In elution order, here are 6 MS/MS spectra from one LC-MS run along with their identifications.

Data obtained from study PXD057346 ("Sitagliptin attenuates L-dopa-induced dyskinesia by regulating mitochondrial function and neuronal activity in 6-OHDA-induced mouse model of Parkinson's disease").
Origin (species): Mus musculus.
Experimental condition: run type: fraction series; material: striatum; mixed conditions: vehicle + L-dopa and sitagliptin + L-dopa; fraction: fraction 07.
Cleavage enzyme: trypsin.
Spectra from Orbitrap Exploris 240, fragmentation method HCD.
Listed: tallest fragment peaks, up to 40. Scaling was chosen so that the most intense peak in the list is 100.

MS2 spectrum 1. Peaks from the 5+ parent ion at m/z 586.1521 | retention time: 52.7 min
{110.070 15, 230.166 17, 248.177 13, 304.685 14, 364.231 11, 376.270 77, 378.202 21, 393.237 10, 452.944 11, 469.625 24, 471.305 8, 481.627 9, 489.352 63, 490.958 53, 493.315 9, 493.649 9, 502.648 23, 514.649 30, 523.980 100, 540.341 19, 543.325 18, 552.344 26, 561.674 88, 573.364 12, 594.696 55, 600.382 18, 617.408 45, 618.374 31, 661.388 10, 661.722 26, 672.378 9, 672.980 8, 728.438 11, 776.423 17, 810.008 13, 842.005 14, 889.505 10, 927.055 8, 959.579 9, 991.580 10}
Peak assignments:
  376.270 y1 +K[TMT6plex]
  489.352 y2 +L
  617.408 y3 +Q
  452.944 b5^3+
  490.958 b6^3+ +N
  523.980 b7^3+ +V
  842.005 b8^2+ +L
  561.674 b8^3+
  594.696 b9^3+ +V
  927.055 b10^2+ +A
  618.374 b10^3+
  991.580 b11^2+ +E
  661.388 b11^3+
  600.382 y3-17
  728.438 y4-17
  110.070 imm H
  230.166 cleaved tag
Shortlist:
* [TMT6plex]-K[TMT6plex]K[TMT6plex]M[Oxidation]QHNVLVAEVTQQLK[TMT6plex] 99%

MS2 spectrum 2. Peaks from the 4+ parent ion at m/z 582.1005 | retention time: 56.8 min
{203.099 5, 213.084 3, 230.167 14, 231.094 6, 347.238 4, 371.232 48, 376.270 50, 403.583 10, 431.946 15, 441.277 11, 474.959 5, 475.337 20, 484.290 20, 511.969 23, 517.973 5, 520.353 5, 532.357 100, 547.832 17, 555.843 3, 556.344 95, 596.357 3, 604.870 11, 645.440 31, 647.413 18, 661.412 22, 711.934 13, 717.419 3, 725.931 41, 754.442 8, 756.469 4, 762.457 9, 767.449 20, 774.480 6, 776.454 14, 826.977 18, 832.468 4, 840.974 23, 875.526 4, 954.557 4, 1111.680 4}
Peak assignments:
  376.270 y1 +K[TMT6plex]
  475.337 y2 +V
  532.357 y3 +G
  645.440 y4 +L
  774.480 y5 +E
  875.526 y6 +T
  1111.680 b6
  556.344 b6^2+
  371.232 b6^3+
  604.870 b7^2+ +P
  403.583 b7^3+
  661.412 b8^2+ +L
  441.277 b8^3+
  725.931 b9^2+ +E
  484.290 b9^3+
  776.454 b10^2+ +T
  517.973 b10^3+
  840.974 b11^2+ +E
  756.469 y5-18
  547.832 b6-17^2+
  596.357 b7-17^2+
  717.419 b9-17^2+
  767.449 b10-18^2+
  832.468 b11-17^2+
  203.099 int ET-28
  213.084 int DP
  231.094 int ET
  230.167 cleaved tag
Shortlist:
* [TMT6plex]-K[TMT6plex]GPRVDPLETELGVK[TMT6plex] 99%

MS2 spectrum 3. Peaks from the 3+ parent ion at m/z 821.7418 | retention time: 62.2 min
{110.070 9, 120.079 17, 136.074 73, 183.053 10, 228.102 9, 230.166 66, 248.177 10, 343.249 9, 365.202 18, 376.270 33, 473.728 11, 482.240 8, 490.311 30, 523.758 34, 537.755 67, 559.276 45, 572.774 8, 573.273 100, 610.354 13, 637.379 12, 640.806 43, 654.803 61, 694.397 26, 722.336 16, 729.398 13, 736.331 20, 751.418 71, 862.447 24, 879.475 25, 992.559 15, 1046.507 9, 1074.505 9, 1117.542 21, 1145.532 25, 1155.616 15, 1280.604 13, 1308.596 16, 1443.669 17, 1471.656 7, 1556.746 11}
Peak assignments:
  376.270 y1 +K[TMT6plex]
  490.311 y2 +N
  637.379 y3 +F
  694.397 y4 +G
  751.418 y5 +G
  879.475 y6 +Q
  992.559 y7 +L
  1155.616 y8 +Y
  343.249 b1 +[TMT6plex]-L
  729.398 b4 +RDD
  365.202 b4^2+
  473.728 b6^2+ +GC[Carbamidomethyl]
  1074.505 b7 +Q
  537.755 b7^2+
  1145.532 b8 +A
  573.273 b8^2+
  1308.596 b9 +Y
  654.803 b9^2+
  1471.656 b10 +Y
  736.331 b10^2+
  862.447 y6-17
  1046.507 a7
  1117.542 a8
  1280.604 a9
  1443.669 a10
  120.079 imm F
  136.074 imm Y
  230.166 cleaved tag
Shortlist:
* [TMT6plex]-LRDDGC[Carbamidomethyl]QAYYLQGGFNK[TMT6plex] 99%

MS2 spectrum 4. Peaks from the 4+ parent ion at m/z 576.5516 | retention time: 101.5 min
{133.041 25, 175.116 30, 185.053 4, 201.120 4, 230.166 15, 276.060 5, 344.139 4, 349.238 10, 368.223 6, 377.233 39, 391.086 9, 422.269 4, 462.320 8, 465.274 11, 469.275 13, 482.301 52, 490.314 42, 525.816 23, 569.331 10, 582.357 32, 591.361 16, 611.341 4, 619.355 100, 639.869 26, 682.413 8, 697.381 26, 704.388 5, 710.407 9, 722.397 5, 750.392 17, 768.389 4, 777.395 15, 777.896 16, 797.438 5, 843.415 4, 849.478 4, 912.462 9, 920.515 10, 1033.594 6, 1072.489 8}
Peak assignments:
  175.116 y1 +R
  482.301 y4 +PPL
  611.341 y5 +E
  710.407 y6 +V
  469.275 y8^2+ +AR
  525.816 y9^2+ +L
  582.357 y10^2+ +L
  639.869 y11^2+ +D
  697.381 y12^2+ +D
  777.395 y13^2+ +C[Carbamidomethyl]
  377.233 b1 +[TMT6plex]-F
  490.314 b2 +L
  619.355 b3 +E
  750.392 b4 +M
  368.223 y3-17
  465.274 y4-17
  849.478 y7-17
  920.515 y8-17
  1033.594 y9-17
  768.389 y13-18^2+
  349.238 a1
  462.320 a2
  591.361 a3
  722.397 a4
  276.060 int C[Carbamidomethyl]D
  344.139 int DDL
  391.086 int C[Carbamidomethyl]DD
  133.041 imm C(cam)
  230.166 cleaved tag
  777.896 y13^2+ M+1
Shortlist:
* [TMT6plex]-FLEMC[Carbamidomethyl]DDLLARVEPPLR 99%

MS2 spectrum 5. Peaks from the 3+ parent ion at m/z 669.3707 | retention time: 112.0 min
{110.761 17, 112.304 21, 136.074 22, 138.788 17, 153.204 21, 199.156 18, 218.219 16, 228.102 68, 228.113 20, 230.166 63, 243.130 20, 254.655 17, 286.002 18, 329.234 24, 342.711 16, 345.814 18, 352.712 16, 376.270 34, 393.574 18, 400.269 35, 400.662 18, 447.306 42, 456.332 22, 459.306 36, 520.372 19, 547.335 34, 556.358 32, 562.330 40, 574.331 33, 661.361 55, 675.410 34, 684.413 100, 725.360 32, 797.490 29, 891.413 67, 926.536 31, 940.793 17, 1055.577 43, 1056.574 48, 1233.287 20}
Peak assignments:
  376.270 y1 +K[TMT6plex]
  725.360 y4 +SDM[Oxidation]
  329.234 b1 +[TMT6plex]-V
  556.358 b3 +LN
  684.413 b4 +Q
  797.490 b5 +L
  926.536 b6 +E
  1055.577 b7 +E
  459.306 y2-64
  574.331 y3-64
  661.361 y4-64
  230.166 cleaved tag
  1056.574 b7 M+1
Shortlist:
* [TMT6plex]-VLNQLEELLSDM[Oxidation]K[TMT6plex] 99%

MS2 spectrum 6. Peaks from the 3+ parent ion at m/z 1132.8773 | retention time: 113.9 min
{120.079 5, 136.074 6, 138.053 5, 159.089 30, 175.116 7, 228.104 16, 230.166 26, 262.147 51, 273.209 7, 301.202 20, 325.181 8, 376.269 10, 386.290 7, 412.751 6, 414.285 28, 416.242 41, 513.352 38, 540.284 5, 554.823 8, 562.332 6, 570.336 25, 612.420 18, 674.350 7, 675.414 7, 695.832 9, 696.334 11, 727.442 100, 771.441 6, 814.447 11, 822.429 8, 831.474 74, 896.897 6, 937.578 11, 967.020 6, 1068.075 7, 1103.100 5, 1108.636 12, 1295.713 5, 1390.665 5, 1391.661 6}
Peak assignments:
  175.116 y1 +R
  262.147 y2 +S
  831.474 y5 +PK[TMT6plex]D
  416.242 y5^2+
  1390.665 y9
  695.832 y9^2+
  301.202 b1 +[TMT6plex]-A
  414.285 b2 +I
  513.352 b3 +V
  612.420 b4 +V
  727.442 b5 +D
  937.578 b7 +PL
  1108.636 b9 +NG
  814.447 y5-17
  273.209 a1
  386.290 a2
  325.181 int PLN
  570.336 int DPK[TMT6plex]
  136.074 imm Y
  159.089 imm W
  230.166 cleaved tag
  696.334 y9^2+ M+1
  1391.661 y9 M+1
Shortlist:
* [TMT6plex]-AIVVDPLNGWM[Oxidation]YWTDWEEDPK[TMT6plex]DSR 90%